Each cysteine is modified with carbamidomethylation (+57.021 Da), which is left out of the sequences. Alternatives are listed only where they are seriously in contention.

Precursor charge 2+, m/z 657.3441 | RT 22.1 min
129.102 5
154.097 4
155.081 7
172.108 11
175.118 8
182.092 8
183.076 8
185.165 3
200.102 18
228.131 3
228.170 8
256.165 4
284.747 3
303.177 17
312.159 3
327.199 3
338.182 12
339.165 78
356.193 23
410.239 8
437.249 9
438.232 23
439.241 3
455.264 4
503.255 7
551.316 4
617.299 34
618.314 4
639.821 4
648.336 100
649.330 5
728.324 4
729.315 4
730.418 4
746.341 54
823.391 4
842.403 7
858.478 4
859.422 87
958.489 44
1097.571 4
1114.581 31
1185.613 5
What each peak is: 648.336 (p-H2O++), 859.422 (y8), 339.165 (b3-NH3), 746.341 (y7), 958.489 (y9), 617.299 (y6), 1114.581 (y10), 438.232 (b4-NH3), 356.193 (b3), 200.102 (b2), 303.177 (y3), 338.182 (b3-H2O), 172.108 (a2), 437.249 (b4-H2O), 182.092 (b2-H2O), 228.170 (int(K(fo)V-CO)), 175.118 (y1), 183.076 (b2-NH3), 503.255 (y5), 842.403 (y8-NH3), 1185.613 (y11), 728.324 (y7-H2O), 729.315 (y7-NH3), 455.264 (b4), 551.316 (b5-NH3), 256.165 (int(K(fo)V)), 327.199 (int(AK(fo)V))
First choice: QAK(fo)VLENAEGAR
Probability correct: 90%
Formula: C54H92N18O20; Precursor error: +0.1 ppm; Share of listed intensity explained: 90%; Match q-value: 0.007; From protein: Stress-70 protein, mitochondrial (HSPA9, P38646); Position in protein: 74-85; Neutral mass: 1312.674 Da; Order not fixed by the main ion series: A8-E9, G10-A11

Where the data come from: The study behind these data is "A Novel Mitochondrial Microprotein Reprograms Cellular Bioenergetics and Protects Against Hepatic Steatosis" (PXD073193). Sample source (organism): Homo sapiens. Digestion of the proteins employed trypsin. Which instrument and fragmentation? Orbitrap Exploris 480 and HCD.